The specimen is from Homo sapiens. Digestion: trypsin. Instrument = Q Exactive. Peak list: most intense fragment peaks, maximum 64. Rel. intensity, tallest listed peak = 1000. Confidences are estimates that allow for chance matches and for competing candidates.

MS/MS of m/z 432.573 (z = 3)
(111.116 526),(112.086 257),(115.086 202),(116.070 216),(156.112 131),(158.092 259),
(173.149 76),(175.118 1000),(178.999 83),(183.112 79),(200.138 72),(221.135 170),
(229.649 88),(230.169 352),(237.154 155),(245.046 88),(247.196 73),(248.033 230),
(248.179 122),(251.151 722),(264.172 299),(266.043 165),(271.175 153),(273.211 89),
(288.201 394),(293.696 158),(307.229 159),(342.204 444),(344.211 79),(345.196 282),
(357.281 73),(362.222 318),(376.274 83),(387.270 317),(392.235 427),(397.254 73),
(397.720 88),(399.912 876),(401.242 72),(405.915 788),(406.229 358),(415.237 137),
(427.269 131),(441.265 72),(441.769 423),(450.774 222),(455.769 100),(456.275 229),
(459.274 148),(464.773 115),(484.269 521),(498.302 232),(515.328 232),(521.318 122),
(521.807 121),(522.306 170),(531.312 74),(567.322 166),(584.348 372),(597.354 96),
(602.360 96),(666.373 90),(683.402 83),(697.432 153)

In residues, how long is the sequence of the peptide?
8 residues.

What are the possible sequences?
(+229.16)-DRLS(+79.97)QVLR
Certainty: near certain

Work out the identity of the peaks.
[(112.086, "Imm-R-17"), (158.092, "y1-17"), (175.118, "y1"), (230.169, "tag ion"), (251.151, "b2^2"), (271.175, "y2-17"), (288.201, "y2"), (342.204, "b4-98^2"), (345.196, "b1"), (387.270, "y3"), (399.912, "parent-98^3"), (406.229, "b5-98^2"), (427.269, "y7-98^2"), (455.769, "b6-98^2"), (484.269, "b2-17"), (498.302, "y4-17"), (515.328, "y4"), (584.348, "y5-98"), (597.354, "b3-17"), (683.402, "b4-98"), (697.432, "y6-98")]

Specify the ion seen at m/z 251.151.
The peak at m/z 251.151 belongs to b2^2, i.e. the first 2 residues (DR), charge 2+.